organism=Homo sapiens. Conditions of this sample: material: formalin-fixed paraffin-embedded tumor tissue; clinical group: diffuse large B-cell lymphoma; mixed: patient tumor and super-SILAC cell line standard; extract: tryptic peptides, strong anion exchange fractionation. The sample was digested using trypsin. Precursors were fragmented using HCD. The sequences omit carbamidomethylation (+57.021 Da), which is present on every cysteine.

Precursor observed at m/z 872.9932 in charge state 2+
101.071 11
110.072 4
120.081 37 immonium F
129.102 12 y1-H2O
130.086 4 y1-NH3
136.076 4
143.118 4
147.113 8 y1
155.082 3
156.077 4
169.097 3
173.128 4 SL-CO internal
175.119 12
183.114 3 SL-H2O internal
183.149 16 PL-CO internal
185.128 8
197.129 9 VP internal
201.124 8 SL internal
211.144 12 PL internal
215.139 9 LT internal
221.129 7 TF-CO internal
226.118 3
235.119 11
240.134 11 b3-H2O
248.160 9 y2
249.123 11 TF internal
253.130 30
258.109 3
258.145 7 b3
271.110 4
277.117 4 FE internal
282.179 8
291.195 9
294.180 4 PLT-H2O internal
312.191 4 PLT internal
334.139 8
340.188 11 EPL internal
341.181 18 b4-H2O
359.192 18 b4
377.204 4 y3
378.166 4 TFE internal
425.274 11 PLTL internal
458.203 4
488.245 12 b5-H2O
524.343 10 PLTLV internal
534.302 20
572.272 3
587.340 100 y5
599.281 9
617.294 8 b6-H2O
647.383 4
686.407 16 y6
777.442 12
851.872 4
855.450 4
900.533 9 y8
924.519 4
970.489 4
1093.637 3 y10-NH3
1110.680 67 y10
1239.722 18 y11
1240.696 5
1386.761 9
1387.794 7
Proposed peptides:
#1 GSLTFEPLTLVPIQ(deam)TK, near certain
Explained intensity: 69%
Source protein: Xaa-Pro aminopeptidase 1 (XPNPEP1, Q9NQW7)
Residues: 555-570